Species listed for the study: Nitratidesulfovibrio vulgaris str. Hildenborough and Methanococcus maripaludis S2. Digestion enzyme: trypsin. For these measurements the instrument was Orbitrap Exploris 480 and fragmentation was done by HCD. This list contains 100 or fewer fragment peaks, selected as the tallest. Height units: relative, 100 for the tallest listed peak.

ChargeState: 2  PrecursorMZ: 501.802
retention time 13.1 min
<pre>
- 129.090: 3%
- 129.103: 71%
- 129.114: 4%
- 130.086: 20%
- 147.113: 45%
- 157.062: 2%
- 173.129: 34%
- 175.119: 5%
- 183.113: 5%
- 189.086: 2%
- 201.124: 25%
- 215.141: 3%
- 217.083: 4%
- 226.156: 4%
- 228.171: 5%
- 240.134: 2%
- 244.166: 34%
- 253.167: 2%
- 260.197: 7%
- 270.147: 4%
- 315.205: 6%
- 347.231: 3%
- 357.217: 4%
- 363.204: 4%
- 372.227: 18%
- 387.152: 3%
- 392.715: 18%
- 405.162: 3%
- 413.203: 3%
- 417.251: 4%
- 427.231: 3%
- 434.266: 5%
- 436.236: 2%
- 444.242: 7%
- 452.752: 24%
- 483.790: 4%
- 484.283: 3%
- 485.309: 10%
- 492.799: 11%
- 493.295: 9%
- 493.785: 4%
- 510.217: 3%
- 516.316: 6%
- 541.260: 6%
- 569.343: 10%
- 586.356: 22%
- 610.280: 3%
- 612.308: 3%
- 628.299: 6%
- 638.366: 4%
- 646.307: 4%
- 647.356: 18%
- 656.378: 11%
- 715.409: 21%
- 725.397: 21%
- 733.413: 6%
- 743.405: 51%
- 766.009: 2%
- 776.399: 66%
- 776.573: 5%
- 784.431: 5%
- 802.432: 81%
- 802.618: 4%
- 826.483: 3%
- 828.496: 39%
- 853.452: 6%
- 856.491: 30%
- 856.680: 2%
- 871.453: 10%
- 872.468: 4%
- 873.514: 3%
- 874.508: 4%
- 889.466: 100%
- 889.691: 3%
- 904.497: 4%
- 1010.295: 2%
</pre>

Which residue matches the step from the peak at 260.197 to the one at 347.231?
Gap 87.034: serine (S), residue mass 87.032.

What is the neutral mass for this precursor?
M = (m/z − 1.00728) × 2 = 1001.589 Da.

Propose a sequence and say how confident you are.
IRDAISSIK 0.98

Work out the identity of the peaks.
129.103	y1-H2O+
129.114	Imm-R
130.086	y1-NH3+
147.113	y1+
253.167	b2-NH3+
260.197	y2+
347.231	y3+
363.204	b7-H2O++
434.266	y4+
492.799	parent-H2O++
493.295	parent-NH3++
569.343	b5+
638.366	b6-H2O+
656.378	b6+
715.409	y7-H2O+
725.397	b7-H2O+
733.413	y7+
743.405	b7+
828.496	a8+
856.491	b8+
Apparently also in the isolation window: ISSETIGAPK, charge 2, m/z 501.78; its peaks: b2+ 201.124, y2+ 244.166, y3+ 315.205, y4+ 372.227, y5+ 485.309, y6+ 586.356, y8+ 802.432, y9+ 889.466